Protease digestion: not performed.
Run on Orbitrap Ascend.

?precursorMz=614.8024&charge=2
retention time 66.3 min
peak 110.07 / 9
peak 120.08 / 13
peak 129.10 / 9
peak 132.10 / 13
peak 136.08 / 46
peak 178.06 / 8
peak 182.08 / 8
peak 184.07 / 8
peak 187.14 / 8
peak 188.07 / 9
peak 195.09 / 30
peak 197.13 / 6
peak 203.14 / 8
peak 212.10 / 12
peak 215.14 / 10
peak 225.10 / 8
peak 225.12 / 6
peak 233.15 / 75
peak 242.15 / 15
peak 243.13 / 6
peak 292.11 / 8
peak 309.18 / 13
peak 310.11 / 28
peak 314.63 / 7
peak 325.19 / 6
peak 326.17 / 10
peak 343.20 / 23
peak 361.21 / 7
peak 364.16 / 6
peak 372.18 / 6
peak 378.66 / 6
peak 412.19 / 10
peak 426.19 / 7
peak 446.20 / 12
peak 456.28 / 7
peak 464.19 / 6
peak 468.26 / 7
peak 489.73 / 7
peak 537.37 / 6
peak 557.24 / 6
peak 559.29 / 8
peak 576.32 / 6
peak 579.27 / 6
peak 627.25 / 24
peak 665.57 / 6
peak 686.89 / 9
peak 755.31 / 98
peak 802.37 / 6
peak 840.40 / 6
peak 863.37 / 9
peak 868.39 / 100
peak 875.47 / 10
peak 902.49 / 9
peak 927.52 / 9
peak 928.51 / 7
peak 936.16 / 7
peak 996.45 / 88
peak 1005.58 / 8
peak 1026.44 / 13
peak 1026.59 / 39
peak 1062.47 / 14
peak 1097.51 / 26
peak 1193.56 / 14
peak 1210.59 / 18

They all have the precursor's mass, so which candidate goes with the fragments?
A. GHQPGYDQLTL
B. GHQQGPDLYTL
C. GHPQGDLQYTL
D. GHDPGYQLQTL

Answer: D (GHDPGYQLQTL). b and y ions matched to peaks: 6 for A, 5 for B, 5 for C and 11 for D.

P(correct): 0.99
What each peak is:
y1: 132.10
y2: 233.15
y3: 361.21
b2: 195.09
b3: 310.11
b5: 464.19
b6: 627.25
b7: 755.31
b8: 868.39
b9: 996.45
b10: 1097.51
y2-H2O: 215.14
y3-H2O: 343.20
y4-H2O: 456.28
b3-H2O: 292.11
b8-NH3++: 426.19
b9-H2O++: 489.73
a8: 840.40
QL internal: 242.15
PGYQ internal: 446.20
PGYQL internal: 559.29
immonium H: 110.07
immonium Y: 136.08